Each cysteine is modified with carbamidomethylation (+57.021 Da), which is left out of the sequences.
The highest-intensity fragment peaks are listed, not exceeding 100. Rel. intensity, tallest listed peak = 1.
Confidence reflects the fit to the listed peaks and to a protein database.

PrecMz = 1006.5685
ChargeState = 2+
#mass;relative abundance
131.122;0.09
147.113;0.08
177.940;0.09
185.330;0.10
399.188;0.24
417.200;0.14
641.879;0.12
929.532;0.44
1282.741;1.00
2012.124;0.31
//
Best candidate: DTISLSLPQKPEITQTIK (low, 60%)
Fragment ions: 147.113 (y1) | 399.188 (b4-H2O) | 417.200 (b4) | 641.879 (y11(2+)) | 929.532 (y8) | 1282.741 (y11) | 2012.124 (p)

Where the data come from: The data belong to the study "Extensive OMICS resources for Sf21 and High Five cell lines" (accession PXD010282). The study covers Spodoptera frugiperda and Trichoplusia ni. Protease used: trypsin. Fragments with a clear isotope pattern were recalculated as singly charged ions.